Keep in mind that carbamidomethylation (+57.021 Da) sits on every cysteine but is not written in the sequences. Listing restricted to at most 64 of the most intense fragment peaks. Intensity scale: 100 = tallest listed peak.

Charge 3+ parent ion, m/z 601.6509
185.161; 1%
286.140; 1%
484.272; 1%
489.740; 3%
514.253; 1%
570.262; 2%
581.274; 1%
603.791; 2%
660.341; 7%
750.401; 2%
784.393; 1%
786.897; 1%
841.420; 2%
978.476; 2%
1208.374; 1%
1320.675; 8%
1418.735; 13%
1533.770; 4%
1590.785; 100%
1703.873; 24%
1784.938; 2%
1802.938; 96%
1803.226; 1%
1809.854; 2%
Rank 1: VLGDVIEVHGK[hydroxyisobutyryl]HEER
ID confidence: 0.90
Lower-ranked matches: none in contention
Modifications: hydroxyisobutyrylation on K11
Theoretical neutral mass: 1801.9323 Da
Share of listed intensity explained: 94%
Bond coverage: 11 of 14
Protein: Alpha-crystallin B chain (Cryab, P23927)
Residues: 93-107
Protein's organism: Mus musculus
Precursor neutral mass: 1801.931 Da
Order taken from the database: E7-V8, H12-E13, E14-R15
What each peak is: y13 1590.785; p 1802.938; y14 1703.873; y11 1418.735; y10++ 660.341; y12 1533.770; y7++ 489.740; b13++ 750.401; y6 841.420; y4 570.262; y7 978.476; y9++ 603.791; b5 484.272; y5 784.393; a2 185.161; internal LGD 286.140; y13-H2O++ 786.897

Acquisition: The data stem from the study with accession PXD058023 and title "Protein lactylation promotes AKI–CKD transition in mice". The sample analysed here came from Mus musculus. Conditions of this sample: material: kidney. Proteins were digested with trypsin. Measurements were performed with timsTOF Pro as the instrument. Note that fragments of known charge are reported as if singly charged.